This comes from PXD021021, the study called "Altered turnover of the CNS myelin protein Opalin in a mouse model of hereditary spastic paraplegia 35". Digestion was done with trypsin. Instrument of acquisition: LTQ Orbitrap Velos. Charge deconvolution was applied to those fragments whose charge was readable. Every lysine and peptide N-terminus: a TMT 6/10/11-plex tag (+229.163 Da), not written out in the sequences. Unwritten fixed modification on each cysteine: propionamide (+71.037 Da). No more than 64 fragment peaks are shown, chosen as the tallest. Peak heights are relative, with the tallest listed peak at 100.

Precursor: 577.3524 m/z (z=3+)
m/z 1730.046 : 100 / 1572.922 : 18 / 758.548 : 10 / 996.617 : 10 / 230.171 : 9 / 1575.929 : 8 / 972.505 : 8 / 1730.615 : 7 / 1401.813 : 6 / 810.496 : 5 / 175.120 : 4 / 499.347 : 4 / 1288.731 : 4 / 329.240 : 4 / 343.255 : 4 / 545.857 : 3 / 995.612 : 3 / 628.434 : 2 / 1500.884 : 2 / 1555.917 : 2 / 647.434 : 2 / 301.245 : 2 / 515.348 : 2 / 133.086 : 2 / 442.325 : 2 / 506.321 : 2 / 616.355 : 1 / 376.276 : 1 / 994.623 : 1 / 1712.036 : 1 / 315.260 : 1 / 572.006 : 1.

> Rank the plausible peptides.
VLGPCSDILKR [99%]

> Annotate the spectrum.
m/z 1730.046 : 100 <p> / 1572.922 : 18 <unassigned> / 758.548 : 10 <y4> / 996.617 : 10 <unassigned> / 230.171 : 9 <tag ion> / 1575.929 : 8 <unassigned> / 972.505 : 8 <b7> / 1730.615 : 7 <unassigned> / 1401.813 : 6 <y10> / 810.496 : 5 <unassigned> / 175.120 : 4 <y1> / 499.347 : 4 <b3> / 1288.731 : 4 <y9> / 329.240 : 4 <b1> / 343.255 : 4 <unassigned> / 545.857 : 3 <unassigned> / 995.612 : 3 <unassigned> / 628.434 : 2 <y3-NH3> / 1500.884 : 2 <unassigned> / 1555.917 : 2 <unassigned> / 647.434 : 2 <unassigned> / 301.245 : 2 <a1> / 515.348 : 2 <y2-NH3> / 133.086 : 2 <unassigned> / 442.325 : 2 <b2> / 506.321 : 2 <unassigned> / 616.355 : 1 <y8^2+> / 376.276 : 1 <unassigned> / 994.623 : 1 <unassigned> / 1712.036 : 1 <unassigned> / 315.260 : 1 <unassigned> / 572.006 : 1 <unassigned>.

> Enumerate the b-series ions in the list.
b1, b2, b3 and b7.

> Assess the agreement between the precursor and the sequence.
By calculation the m/z is 577.3515, which means an error of +1.6 ppm.